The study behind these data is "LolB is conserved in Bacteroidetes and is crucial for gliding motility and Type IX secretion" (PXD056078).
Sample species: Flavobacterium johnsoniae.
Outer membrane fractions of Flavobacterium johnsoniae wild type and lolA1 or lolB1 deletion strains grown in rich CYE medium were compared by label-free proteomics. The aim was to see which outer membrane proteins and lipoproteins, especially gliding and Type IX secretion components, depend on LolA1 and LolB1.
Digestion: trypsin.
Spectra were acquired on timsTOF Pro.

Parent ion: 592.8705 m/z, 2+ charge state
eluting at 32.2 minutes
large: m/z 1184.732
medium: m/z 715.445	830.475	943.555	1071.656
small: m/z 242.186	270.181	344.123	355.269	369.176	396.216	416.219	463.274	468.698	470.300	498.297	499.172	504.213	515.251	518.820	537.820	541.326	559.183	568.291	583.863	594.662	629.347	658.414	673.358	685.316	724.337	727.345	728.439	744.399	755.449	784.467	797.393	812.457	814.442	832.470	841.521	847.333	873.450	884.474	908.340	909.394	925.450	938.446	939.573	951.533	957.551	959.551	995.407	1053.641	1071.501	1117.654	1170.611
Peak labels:
* 658.414 = y(6)
* 715.445 = y(7) +G
* 830.475 = y(8) +N[Deamidated]
* 943.555 = y(9) +L
* 1071.656 = y(10) +K
* 242.186 = b(2) +LK
* 355.269 = b(3) +L
* 470.300 = b(4) +N[Deamidated]
* 939.573 = b(9)
* 812.457 = y(8)-H2O
* 463.274 = y(9)-H2O^2
* 1053.641 = y(10)-H2O
* 583.863 = precursor-H2O^2
* 1184.732 = precursor
Best candidate: LKLN[Deamidated]GTVIVAR
Posterior probability: 99%
PTMs: deamidation on N4 | Calculated monoisotopic mass: 1183.7289 Da | Error: -2.0 ppm | Intensity explained: 78% | Bond coverage: 6 of 10 | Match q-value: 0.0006 | Neutral mass: 1183.726 Da | Order taken from the database: T6-V9, A10-R11